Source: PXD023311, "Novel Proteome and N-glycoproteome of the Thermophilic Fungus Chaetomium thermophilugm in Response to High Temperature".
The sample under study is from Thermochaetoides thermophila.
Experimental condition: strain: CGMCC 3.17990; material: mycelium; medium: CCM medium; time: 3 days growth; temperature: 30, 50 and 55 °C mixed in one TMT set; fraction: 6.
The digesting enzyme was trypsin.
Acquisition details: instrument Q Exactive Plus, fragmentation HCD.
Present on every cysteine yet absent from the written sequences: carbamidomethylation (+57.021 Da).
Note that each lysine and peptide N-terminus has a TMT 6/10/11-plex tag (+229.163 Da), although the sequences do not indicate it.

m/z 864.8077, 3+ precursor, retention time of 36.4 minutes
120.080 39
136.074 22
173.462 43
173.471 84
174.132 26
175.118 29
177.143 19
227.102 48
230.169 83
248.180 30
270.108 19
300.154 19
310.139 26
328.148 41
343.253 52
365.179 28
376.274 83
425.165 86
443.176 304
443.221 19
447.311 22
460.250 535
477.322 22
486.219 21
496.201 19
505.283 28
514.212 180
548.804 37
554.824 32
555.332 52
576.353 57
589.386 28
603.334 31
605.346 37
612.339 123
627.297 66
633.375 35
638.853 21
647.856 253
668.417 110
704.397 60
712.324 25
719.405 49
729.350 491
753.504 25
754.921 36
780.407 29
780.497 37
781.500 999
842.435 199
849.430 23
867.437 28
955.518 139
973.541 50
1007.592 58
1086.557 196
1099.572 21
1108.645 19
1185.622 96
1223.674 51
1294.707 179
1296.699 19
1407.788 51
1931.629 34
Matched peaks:
y1 +R	175.118
y4 +PST	460.250
y7 +PGD	729.350
y7++	365.179
y8 +L	842.435
y9 +I	955.518
y10 +M	1086.557
y11 +V	1185.622
b1 +L	343.253
b3 +PD	555.332
b4 +L	668.417
b5 +L	781.500
b7 +PE	1007.592
b8 +T	1108.645
b9 +D	1223.674
b10 +A	1294.707
b11 +L	1407.788
y4-NH3	443.221
y7-NH3	712.324
a5	753.504
precursor++	1296.699
int(PE)	227.102
int(PGD)	270.108
int(DAL)	300.154
int(PET-H2O)	310.139
int(PET)	328.148
int(PETD)	443.176
int(PETDA)	514.212
int(PETDAL)	627.297
cleaved tag	230.169
Match: LPDLLPETDALVMILPGDPSTR
Estimated confidence: confident, 99%
Close rivals: none found
Elemental formula: C113[13C]4H195N26[15N]O36S
Intensity explained: 73%
Bonds covered: 15 of 21
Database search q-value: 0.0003
Residues whose order the peaks leave open: P2-D3, P6-E7, P16-D18, P19-T21